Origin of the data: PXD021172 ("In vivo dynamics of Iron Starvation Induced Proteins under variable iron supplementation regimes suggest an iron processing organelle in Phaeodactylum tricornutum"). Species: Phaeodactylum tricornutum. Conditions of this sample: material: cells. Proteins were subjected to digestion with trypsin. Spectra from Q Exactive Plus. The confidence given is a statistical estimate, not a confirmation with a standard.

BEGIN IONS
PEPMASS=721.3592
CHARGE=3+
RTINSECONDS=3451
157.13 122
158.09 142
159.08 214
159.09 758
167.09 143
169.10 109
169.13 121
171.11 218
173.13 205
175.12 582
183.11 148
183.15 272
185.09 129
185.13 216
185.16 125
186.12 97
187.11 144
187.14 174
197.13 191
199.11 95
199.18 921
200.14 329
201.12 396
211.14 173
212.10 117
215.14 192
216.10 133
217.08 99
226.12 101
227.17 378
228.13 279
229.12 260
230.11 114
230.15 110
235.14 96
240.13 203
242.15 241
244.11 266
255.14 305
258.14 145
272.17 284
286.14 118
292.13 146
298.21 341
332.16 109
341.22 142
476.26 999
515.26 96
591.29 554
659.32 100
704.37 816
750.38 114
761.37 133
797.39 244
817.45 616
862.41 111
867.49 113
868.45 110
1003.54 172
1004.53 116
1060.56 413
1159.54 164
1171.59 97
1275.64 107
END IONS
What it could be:
  LIEKDC(cam)QSQGWLLDGFPR (secure, 99%)
Monoisotopic mass: 2161.0626 Da
Intensity explained: 59%
Bond coverage: 10 of 17
From protein: Adenylate kinase (PTTT1_LOCUS38880, A0A8J9TBH7)
Position in protein: 5-22
Order not shown by the fragments: E3-Q7, S8-Q9, G15-F16
Peak labels:
- y1-NH3, 158.09
- immonium W, 159.09
- y1, 175.12
- a2, 199.18
- internal-LD-CO, 201.12
- internal-QS, 216.10
- b2, 227.17
- internal-LD, 229.12
- internal-EK-CO, 230.15
- internal-EK-H2O, 240.13
- internal-GW, 244.11
- y2-NH3, 255.14
- internal-EK, 258.14
- y2, 272.17
- internal-LDG, 286.14
- y4, 476.26
- y5, 591.29
- y6, 704.37
- y7, 817.45
- y8, 1003.54
- y9, 1060.56
- b10, 1159.54
- y10-NH3, 1171.59
- y11, 1275.64